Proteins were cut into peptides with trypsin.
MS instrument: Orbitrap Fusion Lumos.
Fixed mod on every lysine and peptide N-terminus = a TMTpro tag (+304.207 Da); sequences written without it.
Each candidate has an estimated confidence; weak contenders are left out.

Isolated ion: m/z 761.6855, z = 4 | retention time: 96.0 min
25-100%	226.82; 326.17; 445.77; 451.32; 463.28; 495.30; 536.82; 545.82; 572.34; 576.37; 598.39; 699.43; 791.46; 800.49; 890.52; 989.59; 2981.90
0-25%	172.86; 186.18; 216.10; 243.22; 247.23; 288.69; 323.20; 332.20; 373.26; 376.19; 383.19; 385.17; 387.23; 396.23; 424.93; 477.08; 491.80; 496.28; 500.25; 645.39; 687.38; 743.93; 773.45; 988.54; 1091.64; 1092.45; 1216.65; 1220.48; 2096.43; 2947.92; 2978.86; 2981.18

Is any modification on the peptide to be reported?
No, none to report.

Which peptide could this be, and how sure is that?
1) SAISQVVTAETLLPIDLGMTTFK, 99%

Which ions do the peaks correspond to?
y1: 451.32
y2: 598.39
y3: 699.43
y4: 800.49
y6: 988.54
y8: 1216.65
b2: 463.28
b3: 576.37
b5: 791.46
b6: 890.52
b7: 989.59
b4-H2O: 645.39
b5-H2O: 773.45
internal-SQ: 216.10
internal-PID: 326.17
internal-PIDLG: 496.28

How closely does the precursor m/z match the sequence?
The error is -1.4 ppm relative to the theoretical m/z of 761.6866.

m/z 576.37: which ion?
At m/z 576.37: b3, corresponding to the first 3 residues (SAI), charge 1+.